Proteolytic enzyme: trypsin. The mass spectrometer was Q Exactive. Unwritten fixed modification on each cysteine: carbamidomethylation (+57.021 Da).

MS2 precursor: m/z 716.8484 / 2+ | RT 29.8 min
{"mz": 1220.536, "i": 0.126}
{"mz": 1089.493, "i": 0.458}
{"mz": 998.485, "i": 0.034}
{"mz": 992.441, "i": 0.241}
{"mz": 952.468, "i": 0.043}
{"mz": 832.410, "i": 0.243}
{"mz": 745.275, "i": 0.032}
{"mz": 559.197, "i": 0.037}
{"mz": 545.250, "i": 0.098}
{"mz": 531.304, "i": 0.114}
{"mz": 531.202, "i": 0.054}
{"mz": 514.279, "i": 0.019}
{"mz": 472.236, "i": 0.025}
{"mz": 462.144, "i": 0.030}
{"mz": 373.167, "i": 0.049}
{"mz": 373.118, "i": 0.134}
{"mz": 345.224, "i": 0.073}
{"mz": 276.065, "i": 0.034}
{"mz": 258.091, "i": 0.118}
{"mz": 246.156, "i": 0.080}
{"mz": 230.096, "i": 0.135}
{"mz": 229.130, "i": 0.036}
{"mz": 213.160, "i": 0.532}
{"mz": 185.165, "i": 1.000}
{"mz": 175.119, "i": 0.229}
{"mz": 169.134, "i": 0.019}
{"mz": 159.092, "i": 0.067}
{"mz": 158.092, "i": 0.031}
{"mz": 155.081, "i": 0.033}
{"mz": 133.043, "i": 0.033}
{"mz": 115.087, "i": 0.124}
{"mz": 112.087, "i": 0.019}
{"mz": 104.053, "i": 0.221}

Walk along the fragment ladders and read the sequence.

The precursor ion (m/z 716.8484, charge 2+) has a neutral mass of 1431.682 Da.

Starting from water plus a proton (19.018), the y series reads from the C-terminus:
y1 175.119: +156.101 = R
y2 246.156: +71.037 = A
y3 345.224: +99.068 = V
y4 531.304: +186.080 = W
y6 832.410: +301.106 = a gap, perhaps D + W
y7 992.441: +160.031 = C(+57.02)
y8 1089.493: +97.052 = P
y9 1220.536: +131.043 = M
Beyond the last y ion, up to the whole peptide (MH+): 212.15 = a gap, perhaps L/I + V

That gives <gap 212.15>MPC<gap 301.106>WVAR; these steps do not settle the rest.

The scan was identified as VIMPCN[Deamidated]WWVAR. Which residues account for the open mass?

VI accounts for the 212.15 gap (calc. 212.152).
N[Deamidated]W accounts for the 301.106 gap (calc. 301.106).
Peptide mass: 1431.679 Da (calculated).

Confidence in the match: 0.95
Ion assignments: immonium M 104.053, immonium R-NH3 112.087, immonium C(cam) 133.043, y1-NH3+ 158.092, immonium W 159.092, y1+ 175.119, a2+ 185.165, b2+ 213.160, y2-NH3+ 229.130, int(PC-CO) 230.096, y2+ 246.156, int(PC) 258.091, int(CN[Deamidated]) 276.065, y3+ 345.224, int(PCN[Deamidated]) 373.118, int(WW) 373.167, int(CN[Deamidated]W) 462.144, int(WWV) 472.236, y4-NH3+ 514.279, y4+ 531.304, y8++ 545.250, int(PCN[Deamidated]W) 559.197, int(PCN[Deamidated]WW) 745.275, y6+ 832.410, y7+ 992.441, y8+ 1089.493, y9+ 1220.536